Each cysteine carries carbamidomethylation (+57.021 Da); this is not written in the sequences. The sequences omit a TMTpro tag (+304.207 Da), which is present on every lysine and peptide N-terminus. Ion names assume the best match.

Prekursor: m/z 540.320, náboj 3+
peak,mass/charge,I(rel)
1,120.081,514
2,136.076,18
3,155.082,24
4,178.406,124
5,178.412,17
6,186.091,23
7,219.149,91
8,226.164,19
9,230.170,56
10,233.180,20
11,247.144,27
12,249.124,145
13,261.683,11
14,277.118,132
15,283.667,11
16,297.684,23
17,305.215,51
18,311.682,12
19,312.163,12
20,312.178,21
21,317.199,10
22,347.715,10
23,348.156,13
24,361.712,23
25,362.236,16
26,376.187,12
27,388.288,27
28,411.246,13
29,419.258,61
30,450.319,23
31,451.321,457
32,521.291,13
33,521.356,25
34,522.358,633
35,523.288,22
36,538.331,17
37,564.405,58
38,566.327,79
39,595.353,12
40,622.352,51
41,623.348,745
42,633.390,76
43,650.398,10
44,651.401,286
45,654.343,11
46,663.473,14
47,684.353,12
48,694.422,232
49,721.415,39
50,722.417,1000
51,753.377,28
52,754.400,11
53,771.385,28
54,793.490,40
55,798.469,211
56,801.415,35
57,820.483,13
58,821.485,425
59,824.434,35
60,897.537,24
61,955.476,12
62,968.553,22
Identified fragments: imm F (120.081), VF-CO internal (219.149), y1++ (226.164), VF internal (247.144), FE-CO internal (249.124), y2++ (261.683), FE internal (277.118), cleaved tag (305.215), y3-H2O++ (317.199), FEA internal (348.156), b1 (362.236), VFE internal (376.187), b2 (419.258), y1 (451.321), y2 (522.358), a3 (538.331), b3 (566.327), a4 (595.353), b4 (623.348), y3-H2O (633.390), y3 (651.401), a5 (694.422), b5 (722.417), a6 (793.490), y4 (798.469), b6 (821.485), y5 (897.537), b7 (968.553)
Best match: GGFGVVFEAK, 0.99
Calculated monoisotopic mass: 1617.9376 Da; Matched intensity: 86%; Bond coverage: 9 of 9; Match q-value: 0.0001; Source protein: Eukaryotic translation initiation factor 2-alpha kinase 3 (EIF2AK3, Q9NZJ5); Location: 602-611; Protein's organism: Homo sapiens; Precursor neutral mass: 1617.938 Da

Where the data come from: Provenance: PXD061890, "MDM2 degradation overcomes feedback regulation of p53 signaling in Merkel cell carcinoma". Taxon: Homo sapiens. The peptides result from digestion with trypsin. The fragmentation method was HCD, and the measurements were made on Orbitrap Fusion Lumos.